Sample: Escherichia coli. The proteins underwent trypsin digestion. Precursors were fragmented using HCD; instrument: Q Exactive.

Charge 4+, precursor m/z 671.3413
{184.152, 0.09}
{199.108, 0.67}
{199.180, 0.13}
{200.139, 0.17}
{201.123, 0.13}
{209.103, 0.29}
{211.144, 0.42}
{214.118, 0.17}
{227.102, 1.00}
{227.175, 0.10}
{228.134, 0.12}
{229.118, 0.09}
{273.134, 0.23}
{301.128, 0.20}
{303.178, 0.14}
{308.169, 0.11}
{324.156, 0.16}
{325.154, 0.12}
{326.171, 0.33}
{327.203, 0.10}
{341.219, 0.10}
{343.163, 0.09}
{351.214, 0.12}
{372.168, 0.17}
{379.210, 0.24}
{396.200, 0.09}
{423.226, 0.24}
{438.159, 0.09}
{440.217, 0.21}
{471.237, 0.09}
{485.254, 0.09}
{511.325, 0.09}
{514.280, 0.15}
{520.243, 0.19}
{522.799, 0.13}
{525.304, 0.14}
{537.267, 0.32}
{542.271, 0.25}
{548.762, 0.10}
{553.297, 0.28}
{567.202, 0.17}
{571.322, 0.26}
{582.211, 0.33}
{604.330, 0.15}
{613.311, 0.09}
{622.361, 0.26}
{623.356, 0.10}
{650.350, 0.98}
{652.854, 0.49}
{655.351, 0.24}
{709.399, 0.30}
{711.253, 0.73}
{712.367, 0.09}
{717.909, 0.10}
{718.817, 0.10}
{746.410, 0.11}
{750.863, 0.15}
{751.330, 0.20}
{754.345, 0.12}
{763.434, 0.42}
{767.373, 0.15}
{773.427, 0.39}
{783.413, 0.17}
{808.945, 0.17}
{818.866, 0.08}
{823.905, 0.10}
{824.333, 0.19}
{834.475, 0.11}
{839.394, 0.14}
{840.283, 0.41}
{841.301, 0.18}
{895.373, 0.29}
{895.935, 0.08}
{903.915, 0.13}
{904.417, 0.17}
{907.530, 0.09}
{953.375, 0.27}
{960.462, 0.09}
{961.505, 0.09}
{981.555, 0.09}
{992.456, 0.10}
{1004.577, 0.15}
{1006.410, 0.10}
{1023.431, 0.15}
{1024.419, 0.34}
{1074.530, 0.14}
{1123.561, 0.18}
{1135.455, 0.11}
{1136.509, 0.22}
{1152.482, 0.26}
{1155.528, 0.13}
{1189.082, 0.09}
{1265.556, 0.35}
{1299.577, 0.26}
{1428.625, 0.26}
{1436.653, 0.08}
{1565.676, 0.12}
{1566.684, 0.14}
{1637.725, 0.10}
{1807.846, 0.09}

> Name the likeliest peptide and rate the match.
LPPEVNLIAVAHYLQALEC(+305.07)QR (confidence 0.90)

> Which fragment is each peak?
{"211.144": "b2", "303.178": "y2", "308.169": "internal-VAH", "324.156": "internal-PPE", "326.171": "internal-PEV", "327.203": "internal-VNL", "341.219": "internal-NLI", "343.163": "internal-EVN", "372.168": "internal-AHY", "379.210": "internal-AVAH", "423.226": "internal-PPEV", "440.217": "internal-PEVN", "471.237": "internal-VAHY", "485.254": "internal-AHYL", "537.267": "internal-PPEVN", "542.271": "internal-HYLQ", "553.297": "internal-PEVNL", "650.350": "b6", "709.399": "b13²⁺", "711.253": "y3", "746.410": "b7-NH3", "763.434": "b7", "818.866": "y11²⁺", "840.283": "y4", "903.915": "y13²⁺", "904.417": "y13²⁺ M+1", "953.375": "y5", "960.462": "y14²⁺", "1006.410": "y6-H2O", "1024.419": "y6", "1123.561": "y17²⁺", "1135.455": "y7-NH3", "1152.482": "y7", "1265.556": "y8", "1428.625": "y9", "1565.676": "y10", "1566.684": "y10 M+1"}

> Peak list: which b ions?
b2, b6, b7 and b13.